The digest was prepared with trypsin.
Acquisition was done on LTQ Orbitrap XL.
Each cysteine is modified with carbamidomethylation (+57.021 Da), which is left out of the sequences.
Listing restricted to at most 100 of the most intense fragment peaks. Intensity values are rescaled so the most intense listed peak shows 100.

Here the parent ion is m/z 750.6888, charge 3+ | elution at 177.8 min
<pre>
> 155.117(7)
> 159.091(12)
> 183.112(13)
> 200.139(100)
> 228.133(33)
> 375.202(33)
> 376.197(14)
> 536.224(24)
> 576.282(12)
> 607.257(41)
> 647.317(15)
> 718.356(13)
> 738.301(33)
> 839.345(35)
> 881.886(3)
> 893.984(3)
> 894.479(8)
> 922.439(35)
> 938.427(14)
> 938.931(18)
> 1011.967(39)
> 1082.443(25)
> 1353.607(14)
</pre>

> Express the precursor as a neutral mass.
2249.045 Da, the result of (m/z minus 1.00728) times 3.

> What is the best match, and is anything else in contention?
NLFLNTGHGTLGWTMACGSGR, 0.99

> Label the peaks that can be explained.
imm(W) (159.09) | a2 (200.14) | b2 (228.13) | b3 (375.20) | y4 (376.20) | y5 (536.22) | y6 (607.26) | y7 (738.30) | y8 (839.35) | y17^2 (881.89) | y18^2 (938.43) | y18^2 isotope (938.93) | y19^2 (1011.97) | y10 (1082.44) | y13 (1353.61)

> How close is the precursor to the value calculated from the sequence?
Taking 750.6896 as the calculated m/z, the error equals -1.1 ppm.